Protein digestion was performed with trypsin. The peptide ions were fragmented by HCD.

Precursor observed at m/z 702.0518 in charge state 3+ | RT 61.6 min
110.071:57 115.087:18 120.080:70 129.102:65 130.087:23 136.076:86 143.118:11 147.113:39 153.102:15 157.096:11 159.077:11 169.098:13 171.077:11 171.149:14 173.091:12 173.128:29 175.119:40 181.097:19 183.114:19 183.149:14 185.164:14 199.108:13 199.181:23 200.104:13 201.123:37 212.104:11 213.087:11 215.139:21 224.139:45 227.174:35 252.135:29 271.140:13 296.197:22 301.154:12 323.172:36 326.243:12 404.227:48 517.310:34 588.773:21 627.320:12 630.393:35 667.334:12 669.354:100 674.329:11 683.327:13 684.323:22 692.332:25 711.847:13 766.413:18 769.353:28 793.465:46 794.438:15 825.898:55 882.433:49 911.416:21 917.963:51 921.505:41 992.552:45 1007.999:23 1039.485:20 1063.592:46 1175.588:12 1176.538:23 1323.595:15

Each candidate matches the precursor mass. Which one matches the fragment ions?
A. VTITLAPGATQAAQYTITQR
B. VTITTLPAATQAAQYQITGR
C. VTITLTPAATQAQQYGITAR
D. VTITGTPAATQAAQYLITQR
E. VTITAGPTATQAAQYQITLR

VTITGTPAATQAAQYLITQR, candidate D. The b and y ions that match come to 4 for A, 2 for B, 3 for C, 10 for D and 7 for E.

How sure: confident, 99%
Assignments: Imm-Y = 136.076, a2 = 173.128, y1 = 175.119, b2-H2O = 183.114, b2 = 201.123, internal-QAA = 271.140, b3-H2O = 296.197, y3 = 404.227, y4 = 517.310, y5 = 630.393, y14^2 = 766.413, y6 = 793.465, b9-H2O = 794.438, y7 = 921.505, y8 = 992.552, y9 = 1063.592